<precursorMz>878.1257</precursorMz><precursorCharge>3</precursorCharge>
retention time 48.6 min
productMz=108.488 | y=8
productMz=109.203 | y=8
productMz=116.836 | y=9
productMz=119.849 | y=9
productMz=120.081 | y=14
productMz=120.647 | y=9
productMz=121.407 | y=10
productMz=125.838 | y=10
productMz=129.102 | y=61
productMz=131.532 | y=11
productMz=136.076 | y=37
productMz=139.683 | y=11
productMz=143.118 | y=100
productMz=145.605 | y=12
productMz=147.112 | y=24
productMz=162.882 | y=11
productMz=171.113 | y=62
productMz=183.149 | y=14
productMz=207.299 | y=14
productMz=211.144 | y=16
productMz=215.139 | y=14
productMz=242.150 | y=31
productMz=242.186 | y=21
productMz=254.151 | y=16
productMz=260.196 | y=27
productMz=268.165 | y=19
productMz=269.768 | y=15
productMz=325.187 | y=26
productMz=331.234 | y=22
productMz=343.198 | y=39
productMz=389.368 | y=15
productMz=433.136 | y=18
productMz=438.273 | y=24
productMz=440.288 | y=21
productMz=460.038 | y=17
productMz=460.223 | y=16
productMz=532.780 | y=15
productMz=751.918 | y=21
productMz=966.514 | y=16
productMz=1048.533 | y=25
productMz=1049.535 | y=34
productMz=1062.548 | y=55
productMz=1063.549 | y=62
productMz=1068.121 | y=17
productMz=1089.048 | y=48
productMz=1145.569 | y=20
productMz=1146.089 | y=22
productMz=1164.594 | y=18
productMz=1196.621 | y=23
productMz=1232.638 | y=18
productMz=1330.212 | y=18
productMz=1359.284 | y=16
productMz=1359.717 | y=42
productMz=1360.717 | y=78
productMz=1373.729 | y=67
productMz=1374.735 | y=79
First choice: GLATLQDGM(ox)EIKPLTPAQYEEALK
Confidence: probable, 90%
Runners-up: none found
Modifications: oxidation on M9; Bonds covered: 9 of 23; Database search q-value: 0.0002; Neutral mass: 2631.355 Da; Stretches of unproven order: G1-L2, Q6-K12, P13-T15, P16-E21
What each peak is:
129.102 y1-H2O
136.076 Imm-Y
143.118 a2
147.112 y1
171.113 b2
242.150 b3
242.186 y2-H2O
260.196 y2
325.187 b4-H2O
331.234 y3
343.198 b4
438.273 b5-H2O
440.288 internal KPLT
460.223 internal PAQY
1048.533 y9
1089.048 y19 2+
1359.717 y12

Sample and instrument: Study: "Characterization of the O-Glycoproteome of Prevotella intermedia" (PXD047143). Organism of origin: Prevotella intermedia ATCC 25611 = DSM 20706. Experimental condition: strain: ATCC 25611. The protease here was trypsin. Spectrometer: Orbitrap Fusion Lumos.